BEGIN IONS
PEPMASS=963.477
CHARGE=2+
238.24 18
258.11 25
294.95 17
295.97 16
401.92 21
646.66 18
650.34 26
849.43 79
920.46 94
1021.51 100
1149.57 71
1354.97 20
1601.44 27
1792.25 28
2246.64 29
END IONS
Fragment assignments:
* 849.43 = y8
* 920.46 = y9
* 1021.51 = y10
* 1149.57 = y12
Call: AWESRFGATAGPRGGSYR
ID confidence: 0.60
Precursor neutral mass: 1924.939 Da

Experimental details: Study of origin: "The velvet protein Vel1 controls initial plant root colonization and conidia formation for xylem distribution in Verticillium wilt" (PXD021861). The sample under study is from Verticillium dahliae JR2. The sample: strain: JR2; material: mycelium; medium: potato dextrose medium; time: 72 h growth; extract: GFP-Trap affinity pull-down. Digestion protease: trypsin. Instrument of acquisition: Q Exactive HF. Processing: isotope clusters collapsed and converted to charge 1; other peaks left as measured.